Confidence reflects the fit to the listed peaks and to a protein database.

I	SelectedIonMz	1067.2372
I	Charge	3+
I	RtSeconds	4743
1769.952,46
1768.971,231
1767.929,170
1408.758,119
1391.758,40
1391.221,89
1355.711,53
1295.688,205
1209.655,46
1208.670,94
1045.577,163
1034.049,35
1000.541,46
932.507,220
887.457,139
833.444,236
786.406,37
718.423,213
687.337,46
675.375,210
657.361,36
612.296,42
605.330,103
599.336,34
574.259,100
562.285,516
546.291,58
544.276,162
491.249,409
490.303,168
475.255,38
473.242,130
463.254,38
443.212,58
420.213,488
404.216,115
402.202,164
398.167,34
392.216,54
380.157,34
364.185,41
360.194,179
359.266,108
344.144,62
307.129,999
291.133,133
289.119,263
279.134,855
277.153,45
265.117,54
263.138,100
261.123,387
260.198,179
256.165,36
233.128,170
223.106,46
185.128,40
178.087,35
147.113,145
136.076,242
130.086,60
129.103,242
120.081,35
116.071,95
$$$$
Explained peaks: {"147.113": "y1 +K", "260.198": "y2 +L", "359.266": "y3 +V", "490.303": "y4 +M", "605.330": "y5 +D", "718.423": "y6 +L", "833.444": "y7 +D", "932.507": "y8 +V", "1045.577": "y9 +L", "1208.670": "y10 +Y", "1295.688": "y11 +S", "1408.758": "y12 +I", "1767.929": "y15 +PYV", "1034.049": "y18++ +NGK", "307.129": "b2 +[Acetyl]-TY", "420.213": "b3 +L", "491.249": "b4 +A", "562.285": "b5 +A", "675.375": "b6 +L", "1355.711": "b24++", "129.103": "y1-H2O", "130.086": "y1-NH3", "1391.758": "y12-NH3", "289.119": "b2-H2O", "402.202": "b3-H2O", "473.242": "b4-H2O", "544.276": "b5-H2O", "657.361": "b6-H2O", "786.406": "b7-H2O", "887.457": "b8-H2O", "1000.541": "b9-H2O", "116.071": "a1", "279.134": "a2", "392.216": "a3", "463.254": "a4", "185.128": "LA internal", "233.128": "PY-CO internal", "256.165": "LAA internal", "261.123": "PY internal", "263.138": "YV internal", "277.153": "YL internal", "344.144": "DLD internal", "360.194": "PYV internal", "364.185": "ISY internal", "443.212": "VDLD internal", "136.076": "imm Y"}
Candidates, best first:
1. [Acetyl]-TYLAALETLDNGKPYVISYLVDLDMVLK - fairly high
Precursor mass error: +3.9 ppm; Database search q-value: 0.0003; Protein: Aldehyde dehydrogenase, mitochondrial (ALDH2, P05091); Residues: 117-144; Precursor neutral mass: 3198.690 Da; Residues whose order the peaks leave open: T1-Y2, E7-D10, N11-K13, P14-V16

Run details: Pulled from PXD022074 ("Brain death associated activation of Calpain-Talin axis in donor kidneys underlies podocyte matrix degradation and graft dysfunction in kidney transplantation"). Derived from Homo sapiens. The sample: run type: fraction series; material: kidney cortex biopsy, pooled; fraction: gel slice 13. The enzyme used for digestion was trypsin. The data come from Q Exactive HF.